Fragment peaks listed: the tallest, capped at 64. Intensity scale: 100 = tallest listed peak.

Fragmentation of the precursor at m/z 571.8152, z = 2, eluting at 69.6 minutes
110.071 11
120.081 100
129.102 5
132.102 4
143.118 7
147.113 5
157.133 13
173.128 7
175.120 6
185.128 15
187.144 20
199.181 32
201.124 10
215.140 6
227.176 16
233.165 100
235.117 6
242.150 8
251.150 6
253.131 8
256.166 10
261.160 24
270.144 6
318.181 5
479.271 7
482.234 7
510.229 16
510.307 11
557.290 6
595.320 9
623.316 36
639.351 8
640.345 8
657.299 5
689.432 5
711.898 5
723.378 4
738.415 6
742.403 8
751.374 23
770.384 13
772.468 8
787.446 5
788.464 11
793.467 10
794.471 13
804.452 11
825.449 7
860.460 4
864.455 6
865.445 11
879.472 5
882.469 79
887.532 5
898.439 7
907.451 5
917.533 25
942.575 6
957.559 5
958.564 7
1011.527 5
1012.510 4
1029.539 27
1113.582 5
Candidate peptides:
  LFGSVEHLQL 99%
Modifications: none
Formula: C53H83N13O15
Precursor mass error: +2.4 ppm
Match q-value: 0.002
Taxon: Mus musculus
Ion assignments: [(110.071, "imm H"), (120.081, "imm F"), (132.102, "y1"), (233.165, "a2"), (242.150, "y2-H2O"), (251.150, "int. HL"), (261.160, "b2"), (318.181, "b3"), (510.307, "y4"), (639.351, "y5"), (738.415, "y6"), (770.384, "b7"), (825.449, "y7"), (864.455, "y8-H2O"), (882.469, "y8"), (1011.527, "b9"), (1012.510, "y9-NH3"), (1029.539, "y9")]

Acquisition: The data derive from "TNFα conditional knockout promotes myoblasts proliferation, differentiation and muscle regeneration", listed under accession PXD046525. Sample species: Mus musculus. Experimental condition: material: primary myoblasts; genotype: floxed control (Tnf flox); time: 2 days differentiation; extract: nuclear protein fraction. Enzymatic digestion was performed using trypsin. Spectra were acquired by HCD fragmentation; the instrument was Orbitrap Exploris 480.